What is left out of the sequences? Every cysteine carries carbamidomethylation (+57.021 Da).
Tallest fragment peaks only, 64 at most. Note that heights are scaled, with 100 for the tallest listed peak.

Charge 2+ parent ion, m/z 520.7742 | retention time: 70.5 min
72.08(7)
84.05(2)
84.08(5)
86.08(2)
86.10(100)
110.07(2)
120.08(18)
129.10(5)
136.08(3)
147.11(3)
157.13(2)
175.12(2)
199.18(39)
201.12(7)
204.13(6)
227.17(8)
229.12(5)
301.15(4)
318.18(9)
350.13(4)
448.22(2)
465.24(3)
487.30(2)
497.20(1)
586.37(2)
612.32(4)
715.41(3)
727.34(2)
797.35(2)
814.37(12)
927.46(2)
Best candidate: LLSDFFNGK
Certainty: 0.99
Mods: none | Precursor mass error: +0.0 ppm | Intensity explained: 88% | Bond coverage: 8 of 8 | Organism: Phaeocystis antarctica | Peptide ends: one end was not made by the enzyme
Peak assignments: 147.11 (y(1)), 204.13 (y(2)), 318.18 (y(3)), 465.24 (y(4)), 612.32 (y(5)), 727.34 (y(6)), 814.37 (y(7)), 927.46 (y(8)), 227.17 (b(2)), 129.10 (y(1)-18), 301.15 (y(3)-17), 448.22 (y(4)-17), 797.35 (y(7)-17), 199.18 (a(2)), 201.12 (int LS), 350.13 (int SDF), 497.20 (int SDFF), 84.08 (immonium K-17), 86.10 (immonium L/I), 120.08 (immonium F)

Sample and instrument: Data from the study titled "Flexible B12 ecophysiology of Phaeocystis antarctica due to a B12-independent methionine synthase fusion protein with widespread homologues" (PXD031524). Organism(s): Phaeocystis antarctica. Proteolysis: trypsin. Run on Q Exactive.